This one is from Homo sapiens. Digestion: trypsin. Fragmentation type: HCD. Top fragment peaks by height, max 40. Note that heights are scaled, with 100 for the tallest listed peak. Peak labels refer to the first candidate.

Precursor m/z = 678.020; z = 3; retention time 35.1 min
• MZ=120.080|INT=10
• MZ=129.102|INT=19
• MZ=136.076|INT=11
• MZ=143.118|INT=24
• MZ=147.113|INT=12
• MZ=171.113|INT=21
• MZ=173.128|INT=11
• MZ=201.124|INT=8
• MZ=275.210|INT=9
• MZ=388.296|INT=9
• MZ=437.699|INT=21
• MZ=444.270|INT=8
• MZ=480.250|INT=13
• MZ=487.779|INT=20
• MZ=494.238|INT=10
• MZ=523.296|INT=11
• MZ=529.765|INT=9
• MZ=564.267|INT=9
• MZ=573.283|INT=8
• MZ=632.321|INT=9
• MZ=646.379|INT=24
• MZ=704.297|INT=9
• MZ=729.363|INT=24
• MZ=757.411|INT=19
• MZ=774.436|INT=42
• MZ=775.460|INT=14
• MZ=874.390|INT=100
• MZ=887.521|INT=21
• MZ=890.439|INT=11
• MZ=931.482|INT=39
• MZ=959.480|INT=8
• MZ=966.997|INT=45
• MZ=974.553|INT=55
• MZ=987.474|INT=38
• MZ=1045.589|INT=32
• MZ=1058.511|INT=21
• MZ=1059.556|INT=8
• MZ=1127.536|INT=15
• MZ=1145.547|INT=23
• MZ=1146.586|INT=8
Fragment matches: y1 = 147.113; y2 = 275.210; y3 = 388.296; y5 = 646.379; y6 = 774.436; y7 = 887.521; y8 = 974.553; y8++ = 487.779; y9 = 1045.589; y9++ = 523.296; y16++ = 931.482; y17++ = 966.997; b2 = 171.113; b8 = 874.390; b8++ = 437.699; b9 = 987.474; b9++ = 494.238; b10 = 1058.511; b10++ = 529.765; b11 = 1145.547; b11++ = 573.283; y1-H2O = 129.102; y6-NH3 = 757.411; b11-H2O = 1127.536; b11-H2O++ = 564.267; a2 = 143.118; a9 = 959.480; internal SL-CO = 173.128; internal SL = 201.124
Candidate peptides:
1. VASERDTDIASLQEELKK: very high, 99%
Mods: none; Monoisotopic mass: 2031.0484 Da; Share of listed intensity explained: 85%; From protein: Sarcolemmal membrane-associated protein (SLMAP, Q14BN4); Position in protein: 594-611; Protein's organism: Homo sapiens; Neutral mass: 2031.038 Da